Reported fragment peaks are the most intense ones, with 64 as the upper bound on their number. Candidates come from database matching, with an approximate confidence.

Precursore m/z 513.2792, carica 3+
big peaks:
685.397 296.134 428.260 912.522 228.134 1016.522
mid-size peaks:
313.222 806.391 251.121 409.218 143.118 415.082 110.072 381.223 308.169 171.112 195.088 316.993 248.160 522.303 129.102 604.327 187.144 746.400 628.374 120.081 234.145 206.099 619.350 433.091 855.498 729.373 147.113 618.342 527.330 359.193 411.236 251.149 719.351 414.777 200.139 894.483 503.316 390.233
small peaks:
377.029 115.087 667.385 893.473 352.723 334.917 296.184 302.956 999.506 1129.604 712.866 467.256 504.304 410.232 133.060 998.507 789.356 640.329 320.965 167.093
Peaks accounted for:
147.113	y1 +K
248.160	y2 +T
604.327	y5 +NLE
719.351	y6 +D
806.391	y7 +S
1016.522	y9 +PL
1129.604	y10 +L
712.866	y13(2+) +TGH
409.218	b4
522.303	b5 +L
619.350	b6 +P
410.232	b8(2+) +LS
129.102	y1-H2O
359.193	y3-H2O
789.356	y7-NH3
998.507	y9-H2O
999.506	y9-NH3
187.144	a2
381.223	a4
296.134	internal-TGH
308.169	internal-GHL
640.329	internal-PLSDNL
110.072	immonium H
Interpretation: ITGHLPLSDNLETK (99%)
Calculated mass: 1536.8148 Da | Mass error: +0.6 ppm | Backbone bonds with an ion: 9 of 13 | Neutral mass: 1536.816 Da

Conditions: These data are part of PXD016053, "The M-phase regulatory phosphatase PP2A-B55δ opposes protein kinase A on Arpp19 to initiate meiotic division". Organism(s): Xenopus laevis. Digestion: trypsin. The experiment used Q Exactive Plus as its mass spectrometer.